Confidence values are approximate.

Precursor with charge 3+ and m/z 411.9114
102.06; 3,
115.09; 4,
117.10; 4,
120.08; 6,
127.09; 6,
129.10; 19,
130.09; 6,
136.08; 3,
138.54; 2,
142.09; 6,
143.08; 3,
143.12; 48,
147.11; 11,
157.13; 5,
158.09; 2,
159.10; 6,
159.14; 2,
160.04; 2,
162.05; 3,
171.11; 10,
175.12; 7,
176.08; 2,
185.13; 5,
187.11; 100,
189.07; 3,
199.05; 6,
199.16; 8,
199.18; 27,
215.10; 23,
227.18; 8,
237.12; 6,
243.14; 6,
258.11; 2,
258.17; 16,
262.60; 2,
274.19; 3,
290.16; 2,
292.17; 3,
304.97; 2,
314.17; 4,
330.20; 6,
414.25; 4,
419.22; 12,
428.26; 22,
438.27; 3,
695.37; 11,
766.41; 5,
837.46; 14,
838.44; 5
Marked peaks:
102.06: immonium E
129.10: y1-H2O
130.09: y1-NH3
136.08: immonium Y
143.12: a2
147.11: y1
171.11: b2
258.11: int. GAE
438.27: y3
695.37: y6
766.41: y7
Candidates:
#1 AVIIAAGAEYKK (confidence 99%)
Modified residues: none; Molecular formula: C57H96N14O16; Calculated mass: 1232.7129 Da; Precursor error: -0.4 ppm; Matched intensity: 26%; Bond coverage: 5 of 11; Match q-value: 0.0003; Source protein: Thioredoxin reductase (trxB, P80880); Location: 107-118; Organism: Bacillus subtilis; Precursor neutral mass: 1232.712 Da

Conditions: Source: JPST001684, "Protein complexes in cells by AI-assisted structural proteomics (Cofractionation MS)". The sample derives from Bacillus subtilis subsp. subtilis str. 168. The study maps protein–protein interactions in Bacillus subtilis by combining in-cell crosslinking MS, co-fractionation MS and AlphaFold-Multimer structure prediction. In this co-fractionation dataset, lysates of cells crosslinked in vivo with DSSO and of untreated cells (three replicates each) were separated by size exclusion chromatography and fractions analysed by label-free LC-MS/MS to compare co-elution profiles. Sample conditions: strain: 168. Enzyme used for proteolysis: trypsin. Mass spectrometer: Q Exactive.